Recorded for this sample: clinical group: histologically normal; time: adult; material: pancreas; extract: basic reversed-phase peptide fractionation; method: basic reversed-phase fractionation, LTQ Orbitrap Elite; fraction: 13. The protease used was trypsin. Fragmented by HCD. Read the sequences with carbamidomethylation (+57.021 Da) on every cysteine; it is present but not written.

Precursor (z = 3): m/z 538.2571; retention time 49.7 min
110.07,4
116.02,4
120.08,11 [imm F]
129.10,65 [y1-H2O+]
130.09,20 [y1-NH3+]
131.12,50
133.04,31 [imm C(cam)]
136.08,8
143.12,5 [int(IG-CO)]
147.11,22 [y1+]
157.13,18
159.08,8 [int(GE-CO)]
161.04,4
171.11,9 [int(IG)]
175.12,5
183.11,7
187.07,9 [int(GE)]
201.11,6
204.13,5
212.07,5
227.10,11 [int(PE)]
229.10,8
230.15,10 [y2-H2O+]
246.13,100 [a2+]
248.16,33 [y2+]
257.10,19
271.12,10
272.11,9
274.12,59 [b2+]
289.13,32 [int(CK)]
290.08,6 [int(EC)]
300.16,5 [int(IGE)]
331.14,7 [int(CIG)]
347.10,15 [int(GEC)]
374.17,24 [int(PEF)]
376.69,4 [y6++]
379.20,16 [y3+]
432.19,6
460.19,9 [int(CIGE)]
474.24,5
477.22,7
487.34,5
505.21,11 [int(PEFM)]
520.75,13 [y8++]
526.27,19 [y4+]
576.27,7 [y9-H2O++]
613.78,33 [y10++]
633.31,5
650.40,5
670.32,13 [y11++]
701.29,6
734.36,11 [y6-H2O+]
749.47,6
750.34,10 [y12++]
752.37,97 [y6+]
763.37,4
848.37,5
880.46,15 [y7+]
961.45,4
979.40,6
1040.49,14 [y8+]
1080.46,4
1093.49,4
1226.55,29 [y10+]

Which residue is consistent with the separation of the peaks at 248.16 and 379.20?
The gap is 131.04, which matches methionine (M), residue mass 131.04.

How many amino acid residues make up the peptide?
Peptide length = 13 residues.

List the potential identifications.
LCIGECKPEFMTK
Estimated confidence: very high, 99%
Next best: n/a

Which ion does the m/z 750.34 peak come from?
m/z 750.34 is y12++: the last 12 residues (CIGECKPEFMTK), charge 2+.

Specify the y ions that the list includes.
y1, y2, y3, y4, y6, y7, y8, y10, y11 and y12.